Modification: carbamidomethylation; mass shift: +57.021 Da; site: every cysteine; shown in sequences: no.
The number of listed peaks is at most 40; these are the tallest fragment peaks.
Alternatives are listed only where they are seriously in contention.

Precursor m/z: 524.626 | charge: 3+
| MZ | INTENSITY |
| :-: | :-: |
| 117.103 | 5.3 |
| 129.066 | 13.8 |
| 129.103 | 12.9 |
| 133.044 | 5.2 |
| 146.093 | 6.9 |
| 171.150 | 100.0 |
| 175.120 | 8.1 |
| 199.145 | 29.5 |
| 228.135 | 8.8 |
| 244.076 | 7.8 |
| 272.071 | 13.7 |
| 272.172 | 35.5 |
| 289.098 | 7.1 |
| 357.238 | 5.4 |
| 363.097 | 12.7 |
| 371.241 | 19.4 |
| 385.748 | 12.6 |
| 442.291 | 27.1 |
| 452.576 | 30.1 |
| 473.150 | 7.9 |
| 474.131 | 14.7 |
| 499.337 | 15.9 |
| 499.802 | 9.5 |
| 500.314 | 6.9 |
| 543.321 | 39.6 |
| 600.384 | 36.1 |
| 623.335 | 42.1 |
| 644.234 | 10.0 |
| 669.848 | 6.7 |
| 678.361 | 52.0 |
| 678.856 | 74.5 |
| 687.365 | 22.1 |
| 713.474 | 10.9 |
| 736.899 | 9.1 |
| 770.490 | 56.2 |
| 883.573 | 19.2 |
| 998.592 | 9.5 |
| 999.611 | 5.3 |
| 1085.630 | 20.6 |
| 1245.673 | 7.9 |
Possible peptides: {"VVQCSDLGLKEVPK": 0.99}
Elemental formula: C68H118N18O22S
Protein's organism: Anolis carolinensis
Precursor neutral mass: 1570.856 Da
Order taken from the database: K10-K14
Matched peaks: 129.10 y1-18 | 133.04 imm(C(cam)) | 171.15 a2 | 199.15 b2 | 228.14 y4-17^2 | 289.10 int(QC) | 357.24 y6^2 | 385.75 y7^2 | 442.29 y8^2 | 499.80 y9^2 | 543.32 y10^2 | 600.38 y5 | 623.34 y11^2 | 678.36 y12-18^2 | 678.86 y12-17^2 | 687.37 y12^2 | 713.47 y6 | 736.90 y13^2 | 770.49 y7 | 883.57 y8 | 998.59 y9 | 1085.63 y10 | 1245.67 y11

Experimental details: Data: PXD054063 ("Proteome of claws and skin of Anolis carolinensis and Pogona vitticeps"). The study's record names Anolis carolinensis and Pogona vitticeps. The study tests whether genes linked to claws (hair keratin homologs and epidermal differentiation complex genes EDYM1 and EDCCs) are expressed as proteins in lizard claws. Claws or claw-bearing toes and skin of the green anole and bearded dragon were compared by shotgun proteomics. Experimental condition: material: back skin. The digesting enzyme was trypsin. Instrument = Orbitrap Exploris 480; fragmentation = HCD.